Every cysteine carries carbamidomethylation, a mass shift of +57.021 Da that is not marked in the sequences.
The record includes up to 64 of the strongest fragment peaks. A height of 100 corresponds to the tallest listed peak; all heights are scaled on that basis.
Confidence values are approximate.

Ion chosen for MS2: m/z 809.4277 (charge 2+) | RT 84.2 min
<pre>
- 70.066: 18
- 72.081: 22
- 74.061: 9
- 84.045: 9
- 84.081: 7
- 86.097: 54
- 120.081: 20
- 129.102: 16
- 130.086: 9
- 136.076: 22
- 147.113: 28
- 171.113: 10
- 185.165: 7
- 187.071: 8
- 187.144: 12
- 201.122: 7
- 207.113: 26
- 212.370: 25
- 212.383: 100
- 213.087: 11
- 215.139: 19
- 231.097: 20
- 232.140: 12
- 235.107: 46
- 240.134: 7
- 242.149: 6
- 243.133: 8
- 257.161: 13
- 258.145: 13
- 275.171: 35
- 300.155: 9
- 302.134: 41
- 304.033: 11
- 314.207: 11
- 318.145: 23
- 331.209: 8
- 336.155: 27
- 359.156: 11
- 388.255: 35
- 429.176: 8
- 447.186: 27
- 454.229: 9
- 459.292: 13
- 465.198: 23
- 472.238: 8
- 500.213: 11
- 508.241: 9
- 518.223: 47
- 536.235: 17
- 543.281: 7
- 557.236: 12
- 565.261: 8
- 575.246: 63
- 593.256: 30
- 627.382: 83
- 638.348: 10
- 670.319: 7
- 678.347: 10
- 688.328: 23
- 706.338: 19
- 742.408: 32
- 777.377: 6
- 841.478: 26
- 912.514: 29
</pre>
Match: SFTEAGIAVDPAAIQK (0.99)
Modified residues: none; Calculated monoisotopic mass: 1616.8410 Da; Precursor error: -0.1 ppm; Cleavages seen: 13 of 15; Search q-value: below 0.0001; Protein: Insulysin (CNAG_07805, J9VJB1); Residues: 1048-1063; Organism: Cryptococcus neoformans; Neutral mass: 1616.841 Da
Labelled peaks: 70.066 imm. P; 72.081 imm. V; 74.061 imm. T; 84.045 imm. E-H2O; 84.081 imm. K-NH3; 86.097 imm. L/I; 120.081 imm. F; 129.102 y1-H2O; 130.086 y1-NH3; 147.113 y1; 171.113 int(GI); 207.113 a2; 213.087 int(DP); 231.097 int(TE); 235.107 b2; 240.134 int(PAA); 242.149 int(IQ); 257.161 y2-H2O; 258.145 y2-NH3; 275.171 y2; 302.134 int(TEA); 318.145 b3-H2O; 336.155 b3; 359.156 int(TEAG); 388.255 y3; 447.186 b4-H2O; 459.292 y4; 465.198 b4; 508.241 a5; 518.223 b5-H2O; 536.235 b5; 565.261 a6; 575.246 b6-H2O; 593.256 b6; 627.382 y6; 678.347 a7; 688.328 b7-H2O; 706.338 b7; 742.408 y7; 777.377 b8; 841.478 y8; 912.514 y9

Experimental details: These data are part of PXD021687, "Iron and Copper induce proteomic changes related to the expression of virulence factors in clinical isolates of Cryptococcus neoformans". Species of origin: Cryptococcus neoformans VNI. Sample conditions: strain: clinical isolate 2807 (VNI); material: cytoplasmic protein extract of yeast cells; medium: minimal medium. Protease: trypsin. Instrument used: Q Exactive HF.